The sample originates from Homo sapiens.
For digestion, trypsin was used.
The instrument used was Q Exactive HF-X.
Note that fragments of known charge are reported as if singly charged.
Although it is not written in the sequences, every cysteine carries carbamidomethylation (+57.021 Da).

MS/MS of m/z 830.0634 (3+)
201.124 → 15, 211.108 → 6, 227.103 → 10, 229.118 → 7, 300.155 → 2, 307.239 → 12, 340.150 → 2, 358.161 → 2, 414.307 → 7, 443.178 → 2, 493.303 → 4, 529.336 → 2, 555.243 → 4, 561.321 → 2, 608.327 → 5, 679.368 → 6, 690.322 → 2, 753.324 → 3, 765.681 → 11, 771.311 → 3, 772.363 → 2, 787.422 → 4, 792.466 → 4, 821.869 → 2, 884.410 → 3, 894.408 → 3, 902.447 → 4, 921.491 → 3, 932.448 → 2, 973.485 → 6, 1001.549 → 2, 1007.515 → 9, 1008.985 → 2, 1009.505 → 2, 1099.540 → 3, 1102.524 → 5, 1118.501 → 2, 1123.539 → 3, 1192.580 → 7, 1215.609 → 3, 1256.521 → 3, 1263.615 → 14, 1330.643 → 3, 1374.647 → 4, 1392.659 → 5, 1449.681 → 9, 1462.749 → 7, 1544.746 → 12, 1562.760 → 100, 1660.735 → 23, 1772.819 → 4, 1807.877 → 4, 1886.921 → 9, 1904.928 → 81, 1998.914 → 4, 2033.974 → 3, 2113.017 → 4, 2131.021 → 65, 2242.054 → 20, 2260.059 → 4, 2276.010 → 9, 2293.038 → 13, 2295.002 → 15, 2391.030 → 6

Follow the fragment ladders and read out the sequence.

The precursor at m/z 830.0634 with charge 3+ has a neutral mass of 2487.168 Da.

y ladder, starting at 19.018 for water plus a proton, read from the C-terminus:
y? 414.307: +395.289 = an unassigned stretch
y? 529.336: +115.029 = D
y? 787.422: +258.086 = a gap consistent with E + E
y? 902.447: +115.025 = D
y? 973.485: +71.038 = A
y? 1102.524: +129.039 = E
y? 1215.609: +113.085 = L/I
y? 1330.643: +115.034 = D
y? 1462.749: +132.106 = K(+4.03)
y? 1807.877: +345.128 = an unassigned stretch
y? 1904.928: +97.051 = P
y? 2033.974: +129.046 = E
y? 2131.021: +97.047 = P
y? 2260.059: +129.038 = E
Gap from the last y ion to MH+: 228.12 = a mass that would fit D + L/I, or E + V

b ladder, starting at 1.007 for a proton, read from the N-terminus:
b2 229.118: +228.111 = a mass that would fit D + L/I, or E + V, or M + P
b3 358.161: +129.043 = E

Partial sequence: {228.111}EPEP{345.128}K[Label:2H(4)]DLEAD{258.086}D{395.289}. Read L as L or I.

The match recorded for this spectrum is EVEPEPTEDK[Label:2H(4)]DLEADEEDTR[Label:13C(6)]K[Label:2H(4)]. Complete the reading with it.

The gap of 228.111 is EV, calculated 228.111.
The gap of 345.128 is TED, calculated 345.117.
The gap of 258.086 is EE, calculated 258.085.
The gap of 395.289 is TR[Label:13C(6)]K[Label:2H(4)], calculated 395.289.
The peptide's calculated mass is 2487.168 Da.

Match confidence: 0.99
Fragment matches: 414.307 [y3] | 529.336 [y4] | 787.422 [y6] | 902.447 [y7] | 973.485 [y8] | 1102.524 [y9] | 1215.609 [y10] | 1330.643 [y11] | 1462.749 [y12] | 1807.877 [y15] | 1904.928 [y16] | 2033.974 [y17] | 2131.021 [y18] | 2260.059 [y19] | 229.118 [b2] | 358.161 [b3] | 1886.921 [y16-H2O] | 1008.985 [y17-NH3++] | 2113.017 [y18-H2O] | 2242.054 [y19-H2O] | 211.108 [b2-H2O] | 340.150 [b3-H2O] | 201.124 [a2] | 227.103 [EP internal] | 443.178 [PTED internal] | 690.322 [PTEDK[Label:2H(4)]D internal]